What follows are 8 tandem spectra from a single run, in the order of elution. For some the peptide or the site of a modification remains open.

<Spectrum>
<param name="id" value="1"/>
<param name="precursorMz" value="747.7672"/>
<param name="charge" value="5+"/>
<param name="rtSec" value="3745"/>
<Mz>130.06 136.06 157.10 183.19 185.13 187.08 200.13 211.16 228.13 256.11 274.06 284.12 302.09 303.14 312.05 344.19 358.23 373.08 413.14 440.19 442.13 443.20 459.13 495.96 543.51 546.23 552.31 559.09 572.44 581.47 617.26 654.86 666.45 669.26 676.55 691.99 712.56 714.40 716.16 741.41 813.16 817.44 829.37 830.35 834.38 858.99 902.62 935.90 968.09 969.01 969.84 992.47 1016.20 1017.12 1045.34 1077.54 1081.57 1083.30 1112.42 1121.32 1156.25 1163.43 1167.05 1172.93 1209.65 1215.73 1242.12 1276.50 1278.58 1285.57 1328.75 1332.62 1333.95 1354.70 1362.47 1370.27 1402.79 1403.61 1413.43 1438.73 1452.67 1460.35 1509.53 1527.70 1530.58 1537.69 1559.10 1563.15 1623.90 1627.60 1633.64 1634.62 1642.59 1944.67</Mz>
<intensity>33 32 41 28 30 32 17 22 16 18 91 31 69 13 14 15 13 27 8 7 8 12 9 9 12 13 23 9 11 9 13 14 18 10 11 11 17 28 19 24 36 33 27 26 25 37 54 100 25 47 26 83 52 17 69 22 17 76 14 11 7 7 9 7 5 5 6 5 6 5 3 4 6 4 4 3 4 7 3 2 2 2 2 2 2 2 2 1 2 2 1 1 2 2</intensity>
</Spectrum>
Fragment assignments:
y6: 552.31
y11: 1081.57
y13: 1332.62
y16: 1633.64
y16 2+: 817.44
y19 2+: 968.09
y26 2+: 1402.79
y26 3+: 935.90
y27 2+: 1452.67
y28 3+: 992.47
y30 3+: 1045.34
y31 3+: 1083.30
b2: 302.09
b3: 373.08
b3 2+: 187.08
b6 2+: 344.19
b8: 829.37
b33 3+: 1167.05
y1-NH3: 130.06
y24-H2O 2+: 1278.58
b2-H2O: 284.12
b6-H2O: 669.26
b7-NH3: 741.41
a2: 274.06
y24 3+ or y17-H2O 2+: 858.99
y25 3+ or y18-H2O 2+: 902.62
y29 3+ or y20 2+: 1016.20
y16 M+1: 1634.62
Match: DWALNSAAVVMEERKPLSTPGFHNSEEAISSSGSK isolated at M+3 (prob. 0.98)
PTMs: none
Calculated mass: 3730.7897 Da
Species: Mus musculus
Measured neutral mass: 3733.800 Da (M+3 peak)
Order not fixed by the main ion series: D1-W2, V10-P16, L17-T19, P20-F22, H23-N24, S25-I29, S30-G33, S34-K35

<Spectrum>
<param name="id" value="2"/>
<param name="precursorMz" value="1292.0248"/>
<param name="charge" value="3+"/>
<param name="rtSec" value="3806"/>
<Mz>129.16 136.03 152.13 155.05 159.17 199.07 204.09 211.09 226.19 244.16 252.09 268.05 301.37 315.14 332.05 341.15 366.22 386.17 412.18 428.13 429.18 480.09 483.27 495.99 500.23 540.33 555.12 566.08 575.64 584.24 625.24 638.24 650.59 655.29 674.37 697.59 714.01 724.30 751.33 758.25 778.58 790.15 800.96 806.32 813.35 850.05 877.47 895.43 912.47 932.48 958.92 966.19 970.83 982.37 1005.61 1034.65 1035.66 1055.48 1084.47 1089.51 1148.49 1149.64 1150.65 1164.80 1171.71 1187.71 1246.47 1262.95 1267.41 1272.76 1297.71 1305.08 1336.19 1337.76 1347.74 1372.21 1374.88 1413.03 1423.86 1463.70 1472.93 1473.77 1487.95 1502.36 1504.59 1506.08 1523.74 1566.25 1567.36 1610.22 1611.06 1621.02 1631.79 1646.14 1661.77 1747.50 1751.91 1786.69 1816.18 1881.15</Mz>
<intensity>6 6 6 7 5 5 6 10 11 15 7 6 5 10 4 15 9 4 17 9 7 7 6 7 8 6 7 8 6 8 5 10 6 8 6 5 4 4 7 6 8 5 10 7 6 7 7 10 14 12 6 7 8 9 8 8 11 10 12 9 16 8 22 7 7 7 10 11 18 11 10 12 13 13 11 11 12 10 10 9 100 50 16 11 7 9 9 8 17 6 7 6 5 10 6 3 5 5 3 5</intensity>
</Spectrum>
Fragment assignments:
y5: 540.33
y20 2+: 1035.66
y22 2+: 1148.49
y25 2+: 1262.95
y29 2+: 1472.93
y29 3+: 982.37
y30 2+: 1523.74
y33 2+: 1646.14
b7: 584.24
b8: 655.29
y1-H2O: 129.16
y13-NH3: 1337.76
b2-H2O: 155.05
b9-H2O: 724.30
b11-H2O: 912.47
b3-H2O or y2-H2O: 226.19
y2 or b3: 244.16
y3 or b4: 315.14
y4 or b5: 412.18
b24-NH3 2+ or b24-H2O 2+: 1089.51
Match: ATAAPTAASSTPPPEGATPQPGVHN[Deamidated]LPVPTLFGTVKPAPK (prob. 0.55); or ATAAPTAASSTPPPEGATPQPGVHNLPVPTLFGTVKPAPK isolated at M+1 (prob. 0.15)
The extra dalton could be deamidation or an isotope peak.
Measured neutral mass: 3873.053 Da

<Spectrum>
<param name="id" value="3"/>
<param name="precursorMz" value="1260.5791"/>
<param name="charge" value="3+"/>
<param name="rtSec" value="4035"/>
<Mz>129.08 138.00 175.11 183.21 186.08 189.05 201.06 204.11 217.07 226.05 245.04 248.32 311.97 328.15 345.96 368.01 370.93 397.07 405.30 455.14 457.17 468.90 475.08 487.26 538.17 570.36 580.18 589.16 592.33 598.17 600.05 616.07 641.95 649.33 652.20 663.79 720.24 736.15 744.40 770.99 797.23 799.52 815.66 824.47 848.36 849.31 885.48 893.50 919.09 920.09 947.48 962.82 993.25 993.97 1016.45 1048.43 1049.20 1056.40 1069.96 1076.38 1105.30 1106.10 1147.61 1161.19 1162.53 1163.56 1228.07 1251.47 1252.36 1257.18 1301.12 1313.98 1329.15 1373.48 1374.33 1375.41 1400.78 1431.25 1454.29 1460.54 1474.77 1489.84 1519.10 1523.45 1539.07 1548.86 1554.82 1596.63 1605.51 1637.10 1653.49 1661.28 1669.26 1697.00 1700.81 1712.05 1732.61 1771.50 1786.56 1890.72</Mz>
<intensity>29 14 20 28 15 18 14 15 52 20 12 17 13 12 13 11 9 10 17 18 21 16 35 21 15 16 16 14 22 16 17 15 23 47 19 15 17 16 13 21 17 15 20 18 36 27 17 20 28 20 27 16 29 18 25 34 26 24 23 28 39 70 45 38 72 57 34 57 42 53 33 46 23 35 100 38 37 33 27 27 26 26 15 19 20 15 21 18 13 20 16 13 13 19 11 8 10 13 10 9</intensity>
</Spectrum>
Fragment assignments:
y1: 175.11
y3: 405.30
y6: 720.24
y7: 848.36
y8: 947.48
y9: 1048.43
y15: 1700.81
y18 2+: 993.97
y20 2+: 1106.10
y24 2+: 1374.33
y25 2+: 1431.25
y26 2+: 1474.77
y27 2+: 1539.07
y28 2+: 1596.63
y29 2+: 1653.49
b2: 217.07
b3: 345.96
b4: 475.08
y16-H2O 2+: 885.48
b3-H2O: 328.15
b4-H2O: 457.17
a2: 189.05
Match: SEEELDESNPFYEPKPTSPNNLVN[Deamidated]TVQEGETER (prob. 0.65); or SEEELDESNPFYEPKPTSPNN[Deamidated]LVNTVQEGETER (prob. 0.15); or SEEELDESNPFYEPKPTSPNNLVNTVQEGETER isolated at M+1 (prob. 0.05); or SEEELDESN[Deamidated]PFYEPKPTSPNNLVNTVQEGETER (prob. 0.05)
Species: Mus musculus
Measured neutral mass: 3778.715 Da

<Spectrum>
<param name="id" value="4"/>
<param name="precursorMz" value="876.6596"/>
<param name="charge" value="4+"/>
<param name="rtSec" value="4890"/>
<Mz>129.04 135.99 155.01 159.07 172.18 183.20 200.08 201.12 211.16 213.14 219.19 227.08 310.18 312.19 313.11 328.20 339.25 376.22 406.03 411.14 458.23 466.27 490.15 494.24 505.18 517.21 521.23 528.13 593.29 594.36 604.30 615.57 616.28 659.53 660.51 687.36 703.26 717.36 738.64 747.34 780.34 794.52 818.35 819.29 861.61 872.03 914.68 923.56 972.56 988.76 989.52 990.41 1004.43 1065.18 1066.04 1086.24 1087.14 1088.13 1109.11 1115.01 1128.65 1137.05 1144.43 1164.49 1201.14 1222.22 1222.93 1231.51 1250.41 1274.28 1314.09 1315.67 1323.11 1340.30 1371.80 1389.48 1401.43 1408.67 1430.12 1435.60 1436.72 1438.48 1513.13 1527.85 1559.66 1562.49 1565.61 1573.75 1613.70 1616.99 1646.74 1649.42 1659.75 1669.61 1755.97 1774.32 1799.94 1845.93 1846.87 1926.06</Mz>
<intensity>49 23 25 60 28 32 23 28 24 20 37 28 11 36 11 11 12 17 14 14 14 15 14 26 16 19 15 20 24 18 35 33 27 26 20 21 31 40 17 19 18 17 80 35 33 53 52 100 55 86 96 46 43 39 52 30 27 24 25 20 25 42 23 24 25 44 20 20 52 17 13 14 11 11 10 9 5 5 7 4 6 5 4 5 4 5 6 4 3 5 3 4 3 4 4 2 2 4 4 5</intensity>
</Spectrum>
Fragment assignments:
y5: 517.21
y6: 604.30
y7: 703.26
y8: 818.35
y9: 1004.43
y14: 1559.66
y14 2+: 780.34
y16 3+: 615.57
y18 3+: 687.36
b11: 1231.51
b15: 1659.75
b17 2+: 972.56
b19 2+: 1086.24
b22 2+: 1250.41
y1-H2O: 129.04
y2-H2O: 200.08
y2-NH3: 201.12
b2-H2O: 155.01
b27-H2O 2+: 1513.13
b30-H2O 2+: 1669.61
a4: 406.03
b11 2+ or y11 2+: 616.28
b20 2+ or y20 2+: 1137.05
prec-H2O 4+: 872.03
imm. W: 159.07
y8 M+1: 819.29
Match: GDNFIMHSNTNVIESHFPMTPEWDVSGELAK isolated at M+1 (prob. 0.90)
PTMs: none
Calculated mass: 3501.5969 Da
Species: Mus musculus
Measured neutral mass: 3502.609 Da (M+1 peak)
Order not fixed by the main ion series: G1-N11, V12-I13, E14-S15, H16-F17, P18-M19, T20-E22, G27-K31

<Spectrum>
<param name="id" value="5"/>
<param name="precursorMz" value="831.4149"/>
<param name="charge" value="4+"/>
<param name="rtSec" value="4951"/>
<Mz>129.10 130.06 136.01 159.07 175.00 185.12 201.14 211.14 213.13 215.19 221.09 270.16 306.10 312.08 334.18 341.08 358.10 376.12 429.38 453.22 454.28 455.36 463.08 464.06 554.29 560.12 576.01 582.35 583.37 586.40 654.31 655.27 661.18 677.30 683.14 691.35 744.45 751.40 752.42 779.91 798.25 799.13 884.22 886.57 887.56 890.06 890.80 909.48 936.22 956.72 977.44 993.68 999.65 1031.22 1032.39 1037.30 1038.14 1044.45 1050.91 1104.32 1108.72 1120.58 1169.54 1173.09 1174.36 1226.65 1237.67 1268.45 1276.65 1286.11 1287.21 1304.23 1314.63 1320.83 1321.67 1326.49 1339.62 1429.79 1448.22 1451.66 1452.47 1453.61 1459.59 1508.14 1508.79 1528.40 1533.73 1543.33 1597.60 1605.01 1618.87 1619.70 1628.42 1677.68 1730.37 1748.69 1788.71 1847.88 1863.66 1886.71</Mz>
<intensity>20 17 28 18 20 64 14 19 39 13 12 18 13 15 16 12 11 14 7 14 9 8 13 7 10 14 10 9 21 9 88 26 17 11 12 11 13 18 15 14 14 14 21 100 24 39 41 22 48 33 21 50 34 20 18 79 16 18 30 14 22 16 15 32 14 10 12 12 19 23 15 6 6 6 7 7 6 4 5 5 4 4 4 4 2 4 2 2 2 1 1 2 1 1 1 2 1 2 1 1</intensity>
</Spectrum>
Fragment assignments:
y1: 175.00
y15 2+: 886.57
y16 2+: 936.22
y17 2+: 993.68
y18 2+: 1050.91
y19 2+: 1108.72
y20 2+: 1173.09
y21 2+: 1237.67
y22 2+: 1286.11
y23 3+: 890.06
y25 3+: 956.72
b2: 270.16
b2 2+: 136.01
b3: 341.08
b5: 583.37
b6: 654.31
b7: 751.40
b7 2+: 376.12
b9: 977.44
b13: 1451.66
b14-NH3: 1533.73
b6 M+1: 655.27
b13 M+1: 1452.47
Match: LRALEAPPEEDDDVSANEELAERLLEIER isolated at M+1 (prob. 0.90)
PTMs: none
Calculated mass: 3320.6372 Da
Measured neutral mass: 3321.630 Da (M+1 peak)
Order not fixed by the main ion series: L1-R2, S15-E28

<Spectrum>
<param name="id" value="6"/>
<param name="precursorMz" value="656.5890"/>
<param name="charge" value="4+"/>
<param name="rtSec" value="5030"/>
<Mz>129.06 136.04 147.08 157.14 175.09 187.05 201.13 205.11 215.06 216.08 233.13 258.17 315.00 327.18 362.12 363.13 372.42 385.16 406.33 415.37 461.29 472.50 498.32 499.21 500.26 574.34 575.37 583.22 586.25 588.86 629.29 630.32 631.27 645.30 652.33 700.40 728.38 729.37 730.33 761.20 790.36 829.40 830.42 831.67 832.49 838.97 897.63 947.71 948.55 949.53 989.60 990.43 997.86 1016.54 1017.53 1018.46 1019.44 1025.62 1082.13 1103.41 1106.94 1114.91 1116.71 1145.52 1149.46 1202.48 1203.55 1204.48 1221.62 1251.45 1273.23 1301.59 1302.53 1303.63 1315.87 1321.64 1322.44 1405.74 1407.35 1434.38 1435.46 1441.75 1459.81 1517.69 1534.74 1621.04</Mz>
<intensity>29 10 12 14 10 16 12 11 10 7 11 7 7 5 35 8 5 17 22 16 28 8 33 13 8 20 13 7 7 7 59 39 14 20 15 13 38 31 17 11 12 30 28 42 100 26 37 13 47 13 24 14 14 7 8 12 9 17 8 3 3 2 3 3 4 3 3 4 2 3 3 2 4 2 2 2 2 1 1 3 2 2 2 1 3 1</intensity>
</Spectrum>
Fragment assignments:
y1: 147.08
y3: 362.12
y4: 461.29
y5: 574.34
y6: 645.30
y13: 1459.81
y15 2+: 832.49
y16 2+: 897.63
y17 2+: 948.55
y18 2+: 997.86
b2 2+: 136.04
b3: 385.16
b4: 498.32
b5: 629.29
b6: 728.38
b7: 829.40
b7 2+: 415.37
b9: 1017.53
b18 2+: 1025.62
b19 2+: 1082.13
y2-NH3: 258.17
b18-H2O 2+: 1016.54
a6: 700.40
a1 or y1-H2O: 129.06
prec-H2O 4+: 652.33
y3 M+1: 363.13
b4 M+1: 499.21
Match: RIDIMVTMGFARDEIN[Deamidated]DALVSQK (prob. 0.70); or RIDIMVTMGFARDEINDALVSQK isolated at M+1 (prob. 0.05)
Measured neutral mass: 2622.327 Da

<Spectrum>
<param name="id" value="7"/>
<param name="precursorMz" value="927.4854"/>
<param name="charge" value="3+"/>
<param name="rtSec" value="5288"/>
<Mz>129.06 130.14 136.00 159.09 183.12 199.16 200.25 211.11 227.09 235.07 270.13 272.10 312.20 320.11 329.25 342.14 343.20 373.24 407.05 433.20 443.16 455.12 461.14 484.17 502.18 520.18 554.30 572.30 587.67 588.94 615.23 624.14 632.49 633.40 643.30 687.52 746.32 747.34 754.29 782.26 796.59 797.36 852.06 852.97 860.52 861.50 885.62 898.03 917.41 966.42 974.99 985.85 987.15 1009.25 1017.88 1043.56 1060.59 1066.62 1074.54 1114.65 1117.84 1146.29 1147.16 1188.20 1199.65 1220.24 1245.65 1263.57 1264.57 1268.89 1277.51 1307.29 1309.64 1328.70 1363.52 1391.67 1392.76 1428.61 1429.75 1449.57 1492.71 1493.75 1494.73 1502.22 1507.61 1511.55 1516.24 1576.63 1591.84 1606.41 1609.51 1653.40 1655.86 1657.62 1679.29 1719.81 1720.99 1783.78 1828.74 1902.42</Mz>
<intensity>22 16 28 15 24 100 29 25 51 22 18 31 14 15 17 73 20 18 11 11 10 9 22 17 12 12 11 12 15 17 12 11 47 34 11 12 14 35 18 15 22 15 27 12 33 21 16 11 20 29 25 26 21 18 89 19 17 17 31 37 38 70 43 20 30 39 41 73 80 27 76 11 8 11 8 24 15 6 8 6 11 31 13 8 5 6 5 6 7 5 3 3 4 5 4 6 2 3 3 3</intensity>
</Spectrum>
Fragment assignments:
y2: 272.10
y3: 373.24
y7 2+: 455.12
y8: 966.42
y11: 1263.57
y11 2+: 632.49
y13: 1493.75
y13 2+: 747.34
y16 2+: 917.41
y17 2+: 974.99
y18 2+: 1017.88
y19 2+: 1074.54
y20 2+: 1117.84
y21 2+: 1146.29
y22 2+: 1220.24
y23 2+: 1277.51
b2: 227.09
b3: 342.14
b7: 746.32
b10: 1060.59
b6-H2O: 615.23
b10-NH3: 1043.56
a2: 199.16
y4-NH3 or y8 2+: 484.17
y15-H2O 2+ or y23 3+: 852.06
y13 M+1: 1494.73
Match: LLDFGSLSNLQVTQ[Deamidated]PTVGM[Oxidation]NFKTPR (prob. 0.30); or LLDFGSLSNLQ[Deamidated]VTQPTVGM[Oxidation]NFKTPR (prob. 0.20); or LLDFGSLSNLQVTQPTVGM[Oxidation]NFKTPR isolated at M+1 (prob. 0.15); or LLDFGSLSNLQVTQPTVGM[Oxidation]N[Deamidated]FKTPR (prob. 0.10)
Species: Mus musculus
Measured neutral mass: 2779.434 Da

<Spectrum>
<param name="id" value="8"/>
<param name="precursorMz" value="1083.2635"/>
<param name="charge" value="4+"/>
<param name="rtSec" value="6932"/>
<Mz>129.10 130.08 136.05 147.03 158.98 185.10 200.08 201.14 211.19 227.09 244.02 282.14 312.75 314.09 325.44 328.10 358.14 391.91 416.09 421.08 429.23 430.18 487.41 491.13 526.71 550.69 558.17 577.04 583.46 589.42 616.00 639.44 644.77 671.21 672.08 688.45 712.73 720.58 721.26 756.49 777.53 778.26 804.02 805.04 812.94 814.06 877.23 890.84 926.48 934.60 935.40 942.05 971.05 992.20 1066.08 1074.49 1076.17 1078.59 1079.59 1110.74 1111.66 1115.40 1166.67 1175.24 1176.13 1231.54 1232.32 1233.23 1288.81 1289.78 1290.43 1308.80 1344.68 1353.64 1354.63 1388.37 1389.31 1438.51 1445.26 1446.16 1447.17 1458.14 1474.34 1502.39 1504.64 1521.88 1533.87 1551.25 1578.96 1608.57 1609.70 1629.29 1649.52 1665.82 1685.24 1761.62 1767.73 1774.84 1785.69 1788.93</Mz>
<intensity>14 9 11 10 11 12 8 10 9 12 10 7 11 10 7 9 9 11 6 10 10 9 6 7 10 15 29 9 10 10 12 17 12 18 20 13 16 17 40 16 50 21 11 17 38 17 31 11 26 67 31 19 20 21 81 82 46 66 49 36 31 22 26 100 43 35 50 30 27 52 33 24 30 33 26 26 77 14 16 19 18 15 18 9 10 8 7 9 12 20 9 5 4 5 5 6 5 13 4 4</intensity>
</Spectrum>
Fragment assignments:
y1: 147.03
y11: 1288.81
y22 2+: 1232.32
y23 2+: 1289.78
y24 2+: 1353.64
y25 2+: 1389.31
y26 2+: 1446.16
y29 2+: 1608.57
y30 2+: 1665.82
y34 3+: 1290.43
b6: 756.49
b9: 1115.40
b9 2+: 558.17
b11 2+: 671.21
b12 2+: 721.26
b13 2+: 777.53
b14 2+: 812.94
b15 2+: 877.23
b16 2+: 934.60
b27 2+: 1521.88
y1-H2O: 129.10
y2-H2O: 200.08
y2-NH3: 201.14
y21-H2O 2+: 1166.67
y20 2+ or y30 3+: 1110.74
Match: SFNNHRPM[Oxidation]DPEVIAQDIEATMN[Deamidated]SALNELQELERQSSAK (prob. 0.35); or SFNNHRPM[Oxidation]DPEVIAQDIEATMNSALN[Deamidated]ELQELERQSSAK (prob. 0.25); or SFNNHRPM[Oxidation]DPEVIAQ[Deamidated]DIEATMNSALNELQELERQSSAK (prob. 0.15)
Localization is not certain.
Measured neutral mass: 4329.025 Da

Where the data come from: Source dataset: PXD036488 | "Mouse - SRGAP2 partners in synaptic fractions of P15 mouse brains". The specimen is from Mus musculus. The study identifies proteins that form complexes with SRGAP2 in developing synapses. Digested with trypsin. Instrument: Orbitrap Fusion; fragmentation: HCD. Fragment masses are of low resolution, good to about 0.5 m/z.